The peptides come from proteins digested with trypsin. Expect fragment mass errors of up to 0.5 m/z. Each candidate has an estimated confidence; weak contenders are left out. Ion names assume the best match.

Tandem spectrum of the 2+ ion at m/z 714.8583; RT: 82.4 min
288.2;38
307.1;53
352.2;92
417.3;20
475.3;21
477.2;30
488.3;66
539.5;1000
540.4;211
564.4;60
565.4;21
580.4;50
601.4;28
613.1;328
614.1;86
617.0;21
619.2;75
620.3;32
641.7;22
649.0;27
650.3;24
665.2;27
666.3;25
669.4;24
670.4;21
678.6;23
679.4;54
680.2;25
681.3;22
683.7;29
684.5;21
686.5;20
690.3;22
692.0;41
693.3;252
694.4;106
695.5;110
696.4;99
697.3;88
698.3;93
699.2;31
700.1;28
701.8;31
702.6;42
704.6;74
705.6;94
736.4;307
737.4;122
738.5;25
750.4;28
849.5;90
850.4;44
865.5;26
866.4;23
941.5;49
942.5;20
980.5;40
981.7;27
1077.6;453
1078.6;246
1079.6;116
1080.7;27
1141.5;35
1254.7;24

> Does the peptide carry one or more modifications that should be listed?
No, none.

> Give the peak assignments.
y_2 (288.2), y_3 (417.3), y_4 (564.4), y_5 (679.4), y_6 (736.4), y_7 (849.5), y_8 (980.5), y_9 (1077.6), y_9++ (539.5), y_10++ (613.1), b_3 (352.2), b_5 (580.4), b_6 (693.3), b_7 (750.4), b_8 (865.5), b_10 (1141.5), b_11 (1254.7), parent-H2O++ (705.6), y_4 13C (565.4), y_5 13C (680.2), b_6 13C (694.4), y_6 13C (737.4), y_7 13C (850.4), y_8 13C (981.7), y_9 13C (1078.6)

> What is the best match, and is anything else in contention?
FGFPMLGDFELR
Probability: 99%
Other contenders: none found